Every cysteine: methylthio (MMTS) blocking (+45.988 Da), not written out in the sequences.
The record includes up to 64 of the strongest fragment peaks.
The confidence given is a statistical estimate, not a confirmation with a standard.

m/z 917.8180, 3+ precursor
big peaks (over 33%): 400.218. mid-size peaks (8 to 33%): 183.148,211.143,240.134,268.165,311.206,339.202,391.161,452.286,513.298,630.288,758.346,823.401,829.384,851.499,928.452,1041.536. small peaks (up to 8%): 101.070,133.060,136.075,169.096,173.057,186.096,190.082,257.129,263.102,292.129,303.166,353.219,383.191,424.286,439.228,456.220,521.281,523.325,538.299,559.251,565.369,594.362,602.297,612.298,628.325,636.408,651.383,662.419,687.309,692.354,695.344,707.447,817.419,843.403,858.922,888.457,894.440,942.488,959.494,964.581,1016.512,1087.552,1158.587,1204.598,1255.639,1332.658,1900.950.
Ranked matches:
#1 FDQPAAGAAVLYQGANAAALPAAVLPLGN, 99%
Matched intensity: 75%; Backbone bonds with an ion: 18 of 28; Protein's organism: Heligmosomoides polygyrus; Neutral mass: 2750.432 Da
Explained peaks:
- y1, 133.060
- y2, 190.082
- y3, 303.166
- y4, 400.218
- y5, 513.298
- y9, 851.499
- y10, 964.581
- b2, 263.102
- b3, 391.161
- b5, 559.251
- b6, 630.288
- b7, 687.309
- b8, 758.346
- b9, 829.384
- b10, 928.452
- b11, 1041.536
- b12, 1204.598
- b13, 1332.658
- b20, 1900.950
- y2-NH3, 173.057
- y4-NH3, 383.191
- a6, 602.297
- PA internal, 169.096
- LP-CO internal, 183.148
- LP internal, 211.143
- PAA internal, 240.134
- PLG internal, 268.165
- YQ internal, 292.129
- PAAV internal, 339.202
- AALP internal, 353.219
- PAAGAA internal, 439.228
- PAAVL internal, 452.286
- imm Q, 101.070
- imm Y, 136.075

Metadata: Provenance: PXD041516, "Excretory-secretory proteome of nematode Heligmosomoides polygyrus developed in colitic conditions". Organism: Heligmosomoides polygyrus bakeri. L4 larvae collected 6 days post infection, cultured in vitro by sex; excretory-secretory proteins trypsin digested; LC-MS/MS on LTQ Orbitrap Elite (HCD); Mascot search against NCBInr Nematoda. Recorded for this sample: material: excretory-secretory products; time: L4 stage (6 days post infection). Proteolysis: trypsin. Source instrument: LTQ Orbitrap Elite.